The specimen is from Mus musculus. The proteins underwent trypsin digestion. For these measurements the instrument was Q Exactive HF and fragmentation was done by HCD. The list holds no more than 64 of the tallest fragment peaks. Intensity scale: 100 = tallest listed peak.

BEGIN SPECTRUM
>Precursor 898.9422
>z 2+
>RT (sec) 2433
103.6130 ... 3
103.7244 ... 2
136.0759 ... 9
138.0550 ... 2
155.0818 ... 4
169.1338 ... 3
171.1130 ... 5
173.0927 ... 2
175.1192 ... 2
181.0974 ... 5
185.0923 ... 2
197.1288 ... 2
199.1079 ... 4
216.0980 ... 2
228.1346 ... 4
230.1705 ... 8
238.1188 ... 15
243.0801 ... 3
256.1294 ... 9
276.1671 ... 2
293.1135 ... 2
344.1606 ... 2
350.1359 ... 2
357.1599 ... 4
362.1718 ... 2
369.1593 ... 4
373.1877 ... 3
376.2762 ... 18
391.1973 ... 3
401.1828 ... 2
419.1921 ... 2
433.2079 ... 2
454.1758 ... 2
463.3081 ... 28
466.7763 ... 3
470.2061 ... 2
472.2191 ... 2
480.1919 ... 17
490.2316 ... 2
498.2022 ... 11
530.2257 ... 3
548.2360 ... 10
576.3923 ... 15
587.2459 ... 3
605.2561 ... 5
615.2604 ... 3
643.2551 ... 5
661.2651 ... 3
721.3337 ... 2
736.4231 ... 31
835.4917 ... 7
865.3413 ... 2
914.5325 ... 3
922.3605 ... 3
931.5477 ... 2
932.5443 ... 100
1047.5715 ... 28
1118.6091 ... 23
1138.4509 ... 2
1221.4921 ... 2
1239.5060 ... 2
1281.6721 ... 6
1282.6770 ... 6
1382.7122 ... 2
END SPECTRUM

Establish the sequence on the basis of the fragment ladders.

The precursor sits at m/z 898.9422 with charge 2+, so the neutral mass is 1795.870 Da.

y series, C-terminal end first, starting from the mass of water plus a proton (19.018):
y1 376.2762: +357.2584 = K(+229.16)
y2 463.3081: +87.0319 = S
y3 576.3923: +113.0842 = L/I
y4 736.4231: +160.0308 = C(+57.02)
y5 835.4917: +99.0686 = V
y6 932.5443: +97.0526 = P
y7 1047.5715: +115.0272 = D
y8 1118.6091: +71.0376 = A
y9 1281.6721: +163.0630 = Y
y10 1382.7122: +101.0401 = T
From the last y ion to the whole peptide (MH+): 414.16 = a gap, not read here

Take a proton (1.007) as the start and read the b series from the N-terminus:
b? 865.3413: +864.3340 = a gap, not read here
b? 1221.4921: +356.1508 = a gap, not read here
Delta mass, final b ion to full peptide (MH+ minus water): 557.37 = a gap, not read here

Result: <414.16>TYADPVC[Carbamidomethyl]LSK[TMT6plex], incomplete where a mass is shown. Each L may be isoleucine.

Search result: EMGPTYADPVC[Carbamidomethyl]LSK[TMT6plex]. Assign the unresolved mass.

- EMGP: calculated 414.157, observed 414.16
Peptide mass: 1795.869 Da (calculated).

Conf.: confident
Peak labels: 136.0759 (imm Y), 155.0818 (int(GP)), 169.1338 (int(PV-CO)), 171.1130 (int(PT-CO)), 181.0974 (int(PT-H2O)), 197.1288 (int(PV)), 199.1079 (int(PT)), 230.1705 (intact tag), 238.1188 (int(GPT-H2O)), 243.0801 (b2-H2O), 256.1294 (int(GPT)), 344.1606 (int(PTY-H2O)), 350.1359 (int(YAD)), 357.1599 (int(PVC[Carbamidomethyl])), 362.1718 (int(PTY)), 373.1877 (int(VC[Carbamidomethyl]L)), 376.2762 (y1), 419.1921 (int(GPTY)), 433.2079 (int(PTYA)), 463.3081 (y2), 498.2022 (b5-H2O), 548.2360 (int(PTYAD)), 576.3923 (y3), 661.2651 (b6-H2O), 736.4231 (y4), 835.4917 (y5), 865.3413 (b8), 914.5325 (y6-H2O), 932.5443 (y6), 1047.5715 (y7), 1118.6091 (y8), 1221.4921 (b11), 1281.6721 (y9), 1282.6770 (y9 M+1), 1382.7122 (y10)